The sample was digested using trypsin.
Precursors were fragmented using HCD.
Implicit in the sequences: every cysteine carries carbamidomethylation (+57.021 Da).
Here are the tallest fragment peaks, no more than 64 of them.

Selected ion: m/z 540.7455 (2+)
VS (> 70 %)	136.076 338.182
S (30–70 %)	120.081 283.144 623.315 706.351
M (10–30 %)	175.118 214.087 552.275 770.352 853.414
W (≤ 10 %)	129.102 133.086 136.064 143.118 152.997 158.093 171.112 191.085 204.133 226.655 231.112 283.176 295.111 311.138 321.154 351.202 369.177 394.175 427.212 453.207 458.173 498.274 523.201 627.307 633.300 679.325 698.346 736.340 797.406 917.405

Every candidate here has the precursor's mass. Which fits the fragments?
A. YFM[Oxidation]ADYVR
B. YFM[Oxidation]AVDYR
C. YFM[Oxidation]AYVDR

It is B, YFM[Oxidation]AVDYR. b and y ions with a match: 7 for A, 9 for B and 7 for C.

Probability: 99%
Fragment annotation:
120.081: immonium F
136.076: immonium Y
143.118: int. AV-CO
158.093: y1-NH3
171.112: int. AV
175.118: y1
283.144: a2
295.111: int. FM[Oxidation]
311.138: b2
321.154: y2-NH3
338.182: y2
394.175: b3-CH4SO
453.207: y3
458.173: b3
552.275: y4
623.315: y5
706.351: y6-CH4SO
770.352: y6
853.414: y7-CH4SO
917.405: y7